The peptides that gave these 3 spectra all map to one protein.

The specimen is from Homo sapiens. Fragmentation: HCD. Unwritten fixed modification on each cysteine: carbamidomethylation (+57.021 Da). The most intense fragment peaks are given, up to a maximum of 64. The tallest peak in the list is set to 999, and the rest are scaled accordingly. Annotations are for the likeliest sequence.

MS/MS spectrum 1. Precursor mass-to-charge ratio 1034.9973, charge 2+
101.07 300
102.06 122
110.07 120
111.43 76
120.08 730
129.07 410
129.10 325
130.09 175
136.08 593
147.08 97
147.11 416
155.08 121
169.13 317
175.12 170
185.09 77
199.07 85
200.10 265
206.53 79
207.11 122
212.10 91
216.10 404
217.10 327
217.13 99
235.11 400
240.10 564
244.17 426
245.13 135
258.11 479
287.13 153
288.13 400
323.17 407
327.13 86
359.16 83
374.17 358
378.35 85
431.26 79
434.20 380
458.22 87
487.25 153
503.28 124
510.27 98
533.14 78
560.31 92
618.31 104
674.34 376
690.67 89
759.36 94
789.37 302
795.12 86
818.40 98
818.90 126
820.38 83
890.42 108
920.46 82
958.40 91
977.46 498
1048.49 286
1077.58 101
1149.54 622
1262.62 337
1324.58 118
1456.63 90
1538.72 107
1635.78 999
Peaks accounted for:
147.11,y1 +K
431.26,y4 +GNL
560.31,y5 +E
674.34,y6 +N
789.37,y7 +N(+0.98)
890.42,y8 +T
977.46,y9 +S
1048.49,y10 +A
1149.54,y11 +T
1262.62,y12 +I
1538.72,y14 +FE
1635.78,y15 +P
818.40,y15^2+
235.11,b2 +FS
434.20,b4 +AQ
920.46,b8
129.10,y1-H2O
130.09,y1-NH3
217.10,b2-H2O
288.13,b3-H2O
207.11,a2
200.10,AQ internal
217.13,PF-CO internal
245.13,PF internal
287.13,SAQ internal
374.17,PFE internal
487.25,PFEI internal
101.07,Imm-Q
102.06,Imm-E
120.08,Imm-F
818.90,y15^2+ isotope
Hits: {"FSAQPFEITASTN(+0.98)NEGNLK": 0.95}

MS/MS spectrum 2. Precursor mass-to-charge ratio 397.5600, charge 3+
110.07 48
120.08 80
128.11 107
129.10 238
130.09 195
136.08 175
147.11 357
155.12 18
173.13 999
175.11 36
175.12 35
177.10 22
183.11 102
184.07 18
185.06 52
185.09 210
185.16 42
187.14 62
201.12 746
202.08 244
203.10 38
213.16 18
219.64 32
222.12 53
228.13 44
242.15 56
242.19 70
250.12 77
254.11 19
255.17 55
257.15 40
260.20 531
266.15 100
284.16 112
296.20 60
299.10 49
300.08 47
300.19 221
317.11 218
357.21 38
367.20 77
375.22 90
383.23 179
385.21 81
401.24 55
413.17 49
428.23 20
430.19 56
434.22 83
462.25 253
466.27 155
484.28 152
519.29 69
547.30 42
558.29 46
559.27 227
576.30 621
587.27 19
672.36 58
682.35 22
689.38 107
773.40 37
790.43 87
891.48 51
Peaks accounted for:
147.11,y1 +K
260.20,y2 +L
375.22,y3 +D
462.25,y4 +S
576.30,y5 +N
689.38,y6 +L
790.43,y7 +T
891.48,y8 +T
201.12,b2 +SL
300.19,b3 +V
401.24,b4 +T
129.10,y1-H2O
130.09,y1-NH3
242.19,y2-H2O
357.21,y3-H2O
558.29,y5-H2O
559.27,y5-NH3
672.36,y6-NH3
773.40,y7-NH3
183.11,b2-H2O
383.23,b4-H2O
484.28,b5-H2O
173.13,a2
175.11,TT-CO internal
184.07,NS-H2O internal
185.09,TT-H2O internal
185.16,LV-CO internal
202.08,NS internal
203.10,TT internal
213.16,LV internal
228.13,LN internal
299.10,NSD-H2O internal
317.11,NSD internal
430.19,LNSD internal
Hits: {"SLVTTLNSDLK": 0.99}

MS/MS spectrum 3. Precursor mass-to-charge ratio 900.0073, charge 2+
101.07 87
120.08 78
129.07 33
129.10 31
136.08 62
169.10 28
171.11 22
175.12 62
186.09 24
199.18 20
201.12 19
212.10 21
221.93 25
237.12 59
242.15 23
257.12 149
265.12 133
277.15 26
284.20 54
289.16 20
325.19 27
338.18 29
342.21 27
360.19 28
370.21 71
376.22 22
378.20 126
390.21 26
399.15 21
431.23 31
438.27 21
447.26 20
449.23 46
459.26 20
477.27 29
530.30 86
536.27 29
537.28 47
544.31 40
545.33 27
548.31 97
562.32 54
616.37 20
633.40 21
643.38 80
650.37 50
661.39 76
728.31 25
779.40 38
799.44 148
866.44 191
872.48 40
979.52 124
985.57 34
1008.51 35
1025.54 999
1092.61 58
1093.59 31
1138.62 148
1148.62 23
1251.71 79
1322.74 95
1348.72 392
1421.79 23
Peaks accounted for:
175.12,y1 +R
799.44,y7
1025.54,y9 +PE
1138.62,y10 +I
1251.71,y11 +L
1322.74,y12 +A
265.12,b2 +TY
378.20,b3 +L
477.27,b4 +V
548.31,b5 +A
661.39,b6 +L
1008.51,y9-NH3
360.19,b3-H2O
459.26,b4-H2O
530.30,b5-H2O
643.38,b6-H2O
237.12,a2
633.40,a6
171.11,VA internal
242.15,QL internal
257.12,QQ internal
277.15,YL internal
284.20,LVA internal
370.21,QQL internal
376.22,YLV internal
447.26,YLVA internal
101.07,Imm-Q
136.08,Imm-Y
Hits: {"TYLVALIPEPSAQQLR": 0.99}

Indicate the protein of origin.
Apolipoprotein B-100 (APOB, P04114).